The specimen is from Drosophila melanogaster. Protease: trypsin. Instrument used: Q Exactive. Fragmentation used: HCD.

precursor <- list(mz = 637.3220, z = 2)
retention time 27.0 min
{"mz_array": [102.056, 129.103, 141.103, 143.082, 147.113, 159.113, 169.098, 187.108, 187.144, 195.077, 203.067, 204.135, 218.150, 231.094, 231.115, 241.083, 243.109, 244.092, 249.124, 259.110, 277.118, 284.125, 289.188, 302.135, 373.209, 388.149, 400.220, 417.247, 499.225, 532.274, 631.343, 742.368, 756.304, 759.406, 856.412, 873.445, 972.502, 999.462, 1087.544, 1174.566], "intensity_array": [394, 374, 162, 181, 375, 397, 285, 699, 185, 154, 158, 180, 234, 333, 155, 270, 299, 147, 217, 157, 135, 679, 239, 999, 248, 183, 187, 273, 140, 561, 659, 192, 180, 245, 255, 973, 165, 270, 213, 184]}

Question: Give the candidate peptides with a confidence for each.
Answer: VSDVNQVDQAAK
Probability correct: 0.99
Other possibilities: n/a

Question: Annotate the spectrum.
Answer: y1-H2O at 129.103, AA internal at 143.082, y1 at 147.113, a2 at 159.113, b2-H2O at 169.098, b2 at 187.108, SD internal at 203.067, y2 at 218.150, NQ internal at 243.109, DQ internal at 244.092, b3-H2O at 284.125, y3 at 289.188, b3 at 302.135, y4-NH3 at 400.220, y4 at 417.247, y5 at 532.274, y6 at 631.343, b7 at 742.368, y7 at 759.406, y8-NH3 at 856.412, y8 at 873.445, y10 at 1087.544, y11 at 1174.566

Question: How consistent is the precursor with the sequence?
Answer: Calculated m/z: 637.3228; error: -1.2 ppm.